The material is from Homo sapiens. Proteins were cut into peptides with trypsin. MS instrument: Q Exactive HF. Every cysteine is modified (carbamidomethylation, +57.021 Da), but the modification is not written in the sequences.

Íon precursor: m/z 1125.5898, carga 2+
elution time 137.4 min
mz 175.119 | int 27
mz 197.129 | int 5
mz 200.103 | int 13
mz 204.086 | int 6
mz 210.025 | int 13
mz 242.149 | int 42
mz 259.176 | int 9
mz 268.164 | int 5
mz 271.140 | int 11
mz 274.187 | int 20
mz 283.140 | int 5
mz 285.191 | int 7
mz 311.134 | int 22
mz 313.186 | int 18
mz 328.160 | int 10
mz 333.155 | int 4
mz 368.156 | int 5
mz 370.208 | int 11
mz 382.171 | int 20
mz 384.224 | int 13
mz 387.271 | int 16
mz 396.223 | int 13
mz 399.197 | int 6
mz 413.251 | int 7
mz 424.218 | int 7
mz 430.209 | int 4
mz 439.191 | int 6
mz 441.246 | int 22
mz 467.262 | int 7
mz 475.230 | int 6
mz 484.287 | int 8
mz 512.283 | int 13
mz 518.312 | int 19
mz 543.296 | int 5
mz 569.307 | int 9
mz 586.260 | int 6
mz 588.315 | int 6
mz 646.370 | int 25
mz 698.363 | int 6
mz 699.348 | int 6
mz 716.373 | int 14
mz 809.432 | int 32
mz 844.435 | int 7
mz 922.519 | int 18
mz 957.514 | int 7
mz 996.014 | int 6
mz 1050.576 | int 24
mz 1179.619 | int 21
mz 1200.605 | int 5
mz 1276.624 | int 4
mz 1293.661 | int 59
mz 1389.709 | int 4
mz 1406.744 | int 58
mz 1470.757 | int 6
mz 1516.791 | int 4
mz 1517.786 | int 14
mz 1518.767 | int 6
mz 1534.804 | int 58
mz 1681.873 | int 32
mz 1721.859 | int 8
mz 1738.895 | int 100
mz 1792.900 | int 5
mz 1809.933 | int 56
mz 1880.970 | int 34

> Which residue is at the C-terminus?
The residue is arginine (R).

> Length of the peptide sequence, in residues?
Number of residues: 20.

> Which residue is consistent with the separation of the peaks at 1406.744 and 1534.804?
A residue mass of 128.059, that of glutamine (Q), matches the observed gap of 128.060.

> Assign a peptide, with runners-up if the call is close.
GALQAAGFQLNEQLYQMIVR, firm

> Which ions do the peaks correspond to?
175.119 (y1), 200.103 (int QA), 242.149 (b3), 271.140 (int QAA), 274.187 (y2), 313.186 (int ALQ), 328.160 (int QAAG), 333.155 (int GFQ), 370.208 (b4), 384.224 (int ALQA), 387.271 (y3), 413.251 (a5), 424.218 (b5-NH3), 441.246 (b5), 484.287 (a6), 512.283 (b6), 518.312 (y4), 569.307 (b7), 646.370 (y5), 698.363 (b8-H2O), 699.348 (b8-NH3), 716.373 (b8), 809.432 (y6), 844.435 (b9), 922.519 (y7), 957.514 (b10), 996.014 (y17-H2O++), 1050.576 (y8), 1179.619 (y9), 1200.605 (b12), 1276.624 (y10-NH3), 1293.661 (y10), 1389.709 (y11-NH3), 1406.744 (y11), 1516.791 (y12-H2O), 1517.786 (y12-NH3), 1534.804 (y12), 1681.873 (y13), 1721.859 (y14-NH3), 1738.895 (y14), 1792.900 (y15-NH3), 1809.933 (y15), 1880.970 (y16)

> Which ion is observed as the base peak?
The signal at m/z 1738.895 corresponds to y14, namely the last 14 residues (GFQLNEQLYQMIVR), charge 1+.